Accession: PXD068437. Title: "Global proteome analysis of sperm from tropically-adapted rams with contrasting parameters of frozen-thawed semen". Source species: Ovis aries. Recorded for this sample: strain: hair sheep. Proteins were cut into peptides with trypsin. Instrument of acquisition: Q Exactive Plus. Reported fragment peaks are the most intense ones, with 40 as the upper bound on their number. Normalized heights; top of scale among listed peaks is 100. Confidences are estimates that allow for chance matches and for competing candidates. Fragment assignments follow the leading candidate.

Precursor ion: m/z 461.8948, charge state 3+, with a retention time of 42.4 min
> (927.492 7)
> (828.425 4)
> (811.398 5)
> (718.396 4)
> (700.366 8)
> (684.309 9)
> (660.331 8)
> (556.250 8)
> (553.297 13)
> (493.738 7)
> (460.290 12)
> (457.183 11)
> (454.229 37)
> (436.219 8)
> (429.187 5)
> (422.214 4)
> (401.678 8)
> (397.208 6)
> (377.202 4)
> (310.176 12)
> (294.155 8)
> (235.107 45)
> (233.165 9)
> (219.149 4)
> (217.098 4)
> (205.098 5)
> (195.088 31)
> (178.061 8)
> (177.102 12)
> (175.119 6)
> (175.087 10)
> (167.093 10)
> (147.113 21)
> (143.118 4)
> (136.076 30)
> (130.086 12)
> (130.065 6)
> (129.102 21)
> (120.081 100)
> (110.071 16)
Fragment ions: 147.113 (y1+) | 310.176 (y2+) | 397.208 (y3+) | 454.229 (y4+) | 553.297 (y5+) | 700.366 (y6+) | 828.425 (y7+) | 927.492 (y8+) | 457.183 (b4+) | 556.250 (b5+) | 684.309 (b6+) | 129.102 (y1-H2O+) | 130.086 (y1-NH3+) | 436.219 (y4-H2O+) | 811.398 (y7-NH3+) | 235.107 (a2+) | 429.187 (a4+) | 167.093 (internal GH-CO) | 177.102 (internal FG-CO) | 195.088 (internal GH) | 205.098 (internal FG) | 294.155 (internal GHV) | 422.214 (internal GHVQ) | 110.071 (imm H) | 120.081 (imm F) | 136.076 (imm Y)
Candidate peptides:
* DFGHVQFVGSYK (high)
PTMs: none
Calculated mass: 1382.6619 Da
Intensity explained: 82%
Cleavages seen: 8 of 11
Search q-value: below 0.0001
Protein match: EGF like repeats and discoidin domains 3 (EDIL3, A0AC11CAJ0)
Position in protein: 398-409
Organism: Ovis aries
Precursor neutral mass: 1382.663 Da
Residues whose order the peaks leave open: D1-H4